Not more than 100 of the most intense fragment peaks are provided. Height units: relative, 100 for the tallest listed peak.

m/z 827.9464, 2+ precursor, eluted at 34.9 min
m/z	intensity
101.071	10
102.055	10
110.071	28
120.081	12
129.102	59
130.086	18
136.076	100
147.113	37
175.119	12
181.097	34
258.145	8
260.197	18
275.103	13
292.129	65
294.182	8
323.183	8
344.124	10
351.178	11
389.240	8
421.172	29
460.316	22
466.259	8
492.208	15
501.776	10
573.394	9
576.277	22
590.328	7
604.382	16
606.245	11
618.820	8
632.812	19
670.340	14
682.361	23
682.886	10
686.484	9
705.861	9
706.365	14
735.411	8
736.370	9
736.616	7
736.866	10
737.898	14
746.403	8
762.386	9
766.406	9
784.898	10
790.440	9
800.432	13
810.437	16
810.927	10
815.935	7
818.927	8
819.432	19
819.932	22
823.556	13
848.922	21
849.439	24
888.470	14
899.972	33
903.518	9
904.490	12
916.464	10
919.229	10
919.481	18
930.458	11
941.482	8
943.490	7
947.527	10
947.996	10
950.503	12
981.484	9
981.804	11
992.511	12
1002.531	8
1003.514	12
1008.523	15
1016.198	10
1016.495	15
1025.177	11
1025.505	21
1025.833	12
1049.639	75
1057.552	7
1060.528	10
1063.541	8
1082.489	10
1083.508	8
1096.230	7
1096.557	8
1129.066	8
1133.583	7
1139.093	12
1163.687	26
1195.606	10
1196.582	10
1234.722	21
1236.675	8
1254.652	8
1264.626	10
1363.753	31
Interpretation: YQEANPEHLISLLK 0.99
PTMs: none
Calculated mass: 1653.8726 Da
Precursor mass error: +3.4 ppm
Intensity explained: 47%
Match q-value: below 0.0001
Protein: DUF4340 domain-containing protein (Amuc_0006, B2UL64)
Residues: 415-428
Species: Akkermansia muciniphila
Observed mass: 1653.878 Da
Residues whose order the peaks leave open: P6-E7, S11-L12
Identified fragments:
  136.076 Imm-Y
  1049.639 y9
  292.129 b2
  129.102 y1-H2O
  147.113 y1
  1363.753 y12
  421.172 b3
  110.071 Imm-H
  1163.687 y10
  460.316 y4
  819.932 parent-NH3^2 13C
  1234.722 y11
  819.432 parent-NH3^2
  632.812 b11-H2O^2
  130.086 y1-NH3
  260.197 y2
  492.208 b4
  737.898 y13-NH3^2
  823.556 y7
  275.103 b2-NH3
  606.245 b5
  102.055 Imm-E
  1082.489 b9
  101.071 Imm-Q
  686.484 y6
  573.394 y5
  818.927 parent-H2O^2
  746.403 y13^2
  590.328 PEHLI internal

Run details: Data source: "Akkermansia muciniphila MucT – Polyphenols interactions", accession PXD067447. The analysed material came from Akkermansia muciniphila ATCC BAA-835. Conditions of this sample: strain: MucT (ATCC BAA-835); material: cells; medium: basal medium; treatment: vehicle control; time: 21 h. For digestion, trypsin was used. Fragmentation by HCD; spectra measured on Orbitrap Exploris 480.